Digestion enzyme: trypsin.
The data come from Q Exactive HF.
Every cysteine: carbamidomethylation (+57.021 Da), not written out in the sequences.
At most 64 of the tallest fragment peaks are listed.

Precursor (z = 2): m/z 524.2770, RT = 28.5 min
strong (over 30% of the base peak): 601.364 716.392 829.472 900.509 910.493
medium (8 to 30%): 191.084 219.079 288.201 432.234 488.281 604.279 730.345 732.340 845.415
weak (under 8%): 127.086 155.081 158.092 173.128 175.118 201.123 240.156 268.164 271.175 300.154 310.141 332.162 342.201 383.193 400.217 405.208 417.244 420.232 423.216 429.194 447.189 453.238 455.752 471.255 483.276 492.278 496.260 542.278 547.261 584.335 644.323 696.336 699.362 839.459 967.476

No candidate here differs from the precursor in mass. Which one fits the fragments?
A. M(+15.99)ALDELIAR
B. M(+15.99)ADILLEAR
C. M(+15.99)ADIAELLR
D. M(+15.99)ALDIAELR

M(+15.99)ALDIAELR, choice D.

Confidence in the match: 0.99
Fragment annotation:
- b2-CH4SO+, 155.081
- y1-NH3+, 158.092
- y1+, 175.118
- a2+, 191.084
- b2+, 219.079
- b3-CH4SO+, 268.164
- y2-NH3+, 271.175
- y2+, 288.201
- internal ALD, 300.154
- b3+, 332.162
- internal LDI, 342.201
- b4-CH4SO+, 383.193
- y3-NH3+, 400.217
- y3+, 417.244
- internal DIAE, 429.194
- b4+, 447.189
- y4-NH3+, 471.255
- y4+, 488.281
- parent-CH4SO++, 492.278
- y5-NH3+, 584.335
- y5+, 601.364
- y6-NH3+, 699.362
- y6+, 716.392
- y7+, 829.472
- y8+, 900.509